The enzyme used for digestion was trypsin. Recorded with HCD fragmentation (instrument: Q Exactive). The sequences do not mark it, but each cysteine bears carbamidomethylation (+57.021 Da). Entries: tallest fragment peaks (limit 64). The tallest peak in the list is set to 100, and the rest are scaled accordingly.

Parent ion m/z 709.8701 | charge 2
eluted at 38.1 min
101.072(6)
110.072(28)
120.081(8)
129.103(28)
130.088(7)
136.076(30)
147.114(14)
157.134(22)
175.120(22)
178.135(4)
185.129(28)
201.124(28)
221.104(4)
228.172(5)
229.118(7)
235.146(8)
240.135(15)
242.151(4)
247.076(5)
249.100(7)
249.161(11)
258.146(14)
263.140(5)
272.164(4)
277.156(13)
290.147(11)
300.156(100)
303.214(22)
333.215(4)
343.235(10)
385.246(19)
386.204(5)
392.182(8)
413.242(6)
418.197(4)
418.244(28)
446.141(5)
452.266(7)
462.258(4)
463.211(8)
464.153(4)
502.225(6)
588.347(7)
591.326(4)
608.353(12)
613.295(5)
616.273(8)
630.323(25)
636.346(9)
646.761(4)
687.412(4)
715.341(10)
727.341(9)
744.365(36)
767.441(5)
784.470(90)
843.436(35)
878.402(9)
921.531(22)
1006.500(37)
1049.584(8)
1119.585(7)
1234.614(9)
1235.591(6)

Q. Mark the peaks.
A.
ion	m/z
y1-H2O	129.103
y1-NH3	130.088
imm. Y	136.076
y1	147.114
a2	157.134
b2	185.129
internal-DI-CO	201.124
internal-DI	229.118
internal-YV-CO	235.146
internal-IY-CO	249.161
internal-YV	263.140
a3	272.164
internal-IY	277.156
b3	300.156
y2	303.214
a4	385.246
internal-DIY	392.182
b4	413.242
y3	418.244
y5-NH3	613.295
y5	630.323
y6-NH3	727.341
y6	744.365
y7	843.436
y8	1006.500
y9	1119.585
y10	1234.614

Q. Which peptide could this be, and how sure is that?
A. LADIYVNPDDRK (high, 99%)

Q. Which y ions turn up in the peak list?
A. y1, y2, y3, y5, y6, y7, y8, y9 and y10.

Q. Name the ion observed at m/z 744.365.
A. It is y6 at m/z 744.365: the last 6 residues (NPDDRK), charge 1+.